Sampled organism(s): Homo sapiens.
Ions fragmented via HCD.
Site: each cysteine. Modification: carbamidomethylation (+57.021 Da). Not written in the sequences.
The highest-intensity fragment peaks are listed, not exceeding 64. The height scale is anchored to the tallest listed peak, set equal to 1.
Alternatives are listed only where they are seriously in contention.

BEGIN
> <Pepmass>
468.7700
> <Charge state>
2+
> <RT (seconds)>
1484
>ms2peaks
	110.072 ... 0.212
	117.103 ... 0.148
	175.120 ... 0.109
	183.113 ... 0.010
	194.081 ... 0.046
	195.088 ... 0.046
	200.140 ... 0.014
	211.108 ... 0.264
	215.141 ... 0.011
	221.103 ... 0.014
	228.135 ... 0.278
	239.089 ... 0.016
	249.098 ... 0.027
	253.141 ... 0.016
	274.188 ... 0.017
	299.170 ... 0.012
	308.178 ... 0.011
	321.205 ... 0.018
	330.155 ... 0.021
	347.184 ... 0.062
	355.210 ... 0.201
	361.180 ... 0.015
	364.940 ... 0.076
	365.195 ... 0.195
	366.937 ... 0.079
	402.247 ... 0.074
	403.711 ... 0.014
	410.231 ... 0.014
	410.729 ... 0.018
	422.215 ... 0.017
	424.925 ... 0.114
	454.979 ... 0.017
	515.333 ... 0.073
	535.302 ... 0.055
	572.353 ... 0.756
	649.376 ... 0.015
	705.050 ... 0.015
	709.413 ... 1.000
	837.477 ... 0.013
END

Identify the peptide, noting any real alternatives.
VQHGLQVR - highly likely, 90%

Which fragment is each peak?
110.07	Imm-H
175.12	y1
195.09	internal HG
200.14	a2
211.11	b2-NH3
228.14	b2
274.19	y2
347.18	b3-H2O
355.21	y6^2
365.20	b3
402.25	y3
410.73	y7-NH3^2
422.22	b4
515.33	y4
535.30	b5
572.35	y5
709.41	y6
837.48	y7

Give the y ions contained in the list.
y1, y2, y3, y4, y5, y6 and y7.

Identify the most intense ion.
Ion: y6. m/z: 709.413. Corresponds to the last 6 residues (HGLQVR), charge 1+.